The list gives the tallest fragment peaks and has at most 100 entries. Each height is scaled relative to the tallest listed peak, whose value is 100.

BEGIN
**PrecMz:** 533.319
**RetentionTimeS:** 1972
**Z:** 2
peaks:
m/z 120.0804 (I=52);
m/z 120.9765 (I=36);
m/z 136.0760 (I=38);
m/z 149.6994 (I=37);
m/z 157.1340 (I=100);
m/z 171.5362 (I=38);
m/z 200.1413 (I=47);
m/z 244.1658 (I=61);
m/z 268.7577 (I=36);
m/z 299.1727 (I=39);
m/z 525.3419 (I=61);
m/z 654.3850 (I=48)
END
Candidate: ALNLEPALPK [fairly high, 90%]
Chemical formula: C49H84N12O14 | Calculated mass: 1064.6230 Da | Share of listed intensity explained: 52% | Cleavages seen: 4 of 9 | Residues whose order the peaks leave open: A1-N3, P6-L8, P9-K10
Fragment matches:
ion	m/z
a2+	157.1340
y5+	525.3419
y2+	244.1658
y6+	654.3850
b3+	299.1727

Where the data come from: Sample details: organism: Plasmodium falciparum. Protease: trypsin. Fragmentation technique: HCD.